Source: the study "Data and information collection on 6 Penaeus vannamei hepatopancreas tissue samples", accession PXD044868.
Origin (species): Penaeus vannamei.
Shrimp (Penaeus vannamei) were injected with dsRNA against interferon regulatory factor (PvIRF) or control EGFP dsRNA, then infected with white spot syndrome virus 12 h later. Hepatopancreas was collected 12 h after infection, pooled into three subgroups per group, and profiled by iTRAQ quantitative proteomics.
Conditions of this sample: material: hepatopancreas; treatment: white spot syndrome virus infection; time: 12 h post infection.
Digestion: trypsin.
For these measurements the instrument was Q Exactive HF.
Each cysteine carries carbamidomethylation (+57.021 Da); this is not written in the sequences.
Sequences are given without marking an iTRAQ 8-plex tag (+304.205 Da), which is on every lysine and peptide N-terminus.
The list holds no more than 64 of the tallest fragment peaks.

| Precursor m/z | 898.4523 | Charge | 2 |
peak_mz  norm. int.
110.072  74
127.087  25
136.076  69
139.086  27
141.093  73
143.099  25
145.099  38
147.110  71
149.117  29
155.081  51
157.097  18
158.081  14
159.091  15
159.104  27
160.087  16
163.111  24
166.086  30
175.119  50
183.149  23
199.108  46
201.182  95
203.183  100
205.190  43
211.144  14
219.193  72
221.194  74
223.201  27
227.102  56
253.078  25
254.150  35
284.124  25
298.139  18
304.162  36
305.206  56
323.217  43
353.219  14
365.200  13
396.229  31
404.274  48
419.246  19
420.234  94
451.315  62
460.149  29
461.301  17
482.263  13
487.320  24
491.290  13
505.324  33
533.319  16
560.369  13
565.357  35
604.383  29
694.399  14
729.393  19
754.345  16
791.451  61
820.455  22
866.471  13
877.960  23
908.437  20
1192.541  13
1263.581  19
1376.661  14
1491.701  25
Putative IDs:
1) DIAAECENFLGPR, probability 60%
Marked peaks: y_1 (175.12), b_1 (420.23), a_2 (505.32), b_2 (533.32), y_10 (1192.54), y_11 (1263.58), y_12 (1376.66)